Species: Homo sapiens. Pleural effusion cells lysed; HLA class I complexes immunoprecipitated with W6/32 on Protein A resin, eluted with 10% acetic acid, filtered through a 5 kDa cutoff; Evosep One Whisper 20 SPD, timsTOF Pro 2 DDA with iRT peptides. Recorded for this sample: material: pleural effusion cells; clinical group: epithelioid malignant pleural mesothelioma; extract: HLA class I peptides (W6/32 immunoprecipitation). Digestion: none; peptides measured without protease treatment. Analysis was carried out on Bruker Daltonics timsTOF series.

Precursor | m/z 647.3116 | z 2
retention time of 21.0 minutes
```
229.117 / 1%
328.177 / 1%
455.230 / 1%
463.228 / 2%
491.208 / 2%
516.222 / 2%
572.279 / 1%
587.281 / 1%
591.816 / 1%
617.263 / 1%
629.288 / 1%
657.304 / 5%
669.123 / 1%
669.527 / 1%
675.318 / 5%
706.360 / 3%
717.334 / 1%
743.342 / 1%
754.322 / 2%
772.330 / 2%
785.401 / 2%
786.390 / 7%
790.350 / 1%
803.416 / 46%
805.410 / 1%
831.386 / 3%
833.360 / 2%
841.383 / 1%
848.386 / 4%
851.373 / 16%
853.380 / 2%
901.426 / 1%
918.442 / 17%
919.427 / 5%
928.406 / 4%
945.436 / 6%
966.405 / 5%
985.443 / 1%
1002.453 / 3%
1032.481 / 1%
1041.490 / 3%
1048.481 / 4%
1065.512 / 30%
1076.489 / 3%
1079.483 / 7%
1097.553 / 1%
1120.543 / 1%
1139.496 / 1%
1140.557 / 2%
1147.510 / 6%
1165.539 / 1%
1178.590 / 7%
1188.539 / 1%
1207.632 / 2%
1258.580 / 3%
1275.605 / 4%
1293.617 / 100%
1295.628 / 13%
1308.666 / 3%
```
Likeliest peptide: DLFDPSRNMAK
How sure: tentative
Could also be: DIFDPSRNMAK - tentative
I/L variants: identical fragment masses.
Observed mass: 1292.609 Da
Peaks accounted for (top candidate): 463.228: y4+ | 706.360: y6+ | 803.416: y7+ | 918.442: y8+ | 1065.512: y9+ | 1178.590: y10+ | 229.117: b2+ | 491.208: b4+ | 831.386: b7+ | 945.436: b8+ | 1076.489: b9+ | 1147.510: b10+ | 785.401: y7-H2O+ | 786.390: y7-NH3+ | 901.426: y8-NH3+ | 1048.481: y9-NH3+ | 928.406: b8-NH3+ | 1293.617: prec+ | 455.230: internal PSRN | 657.304: internal PSRNMA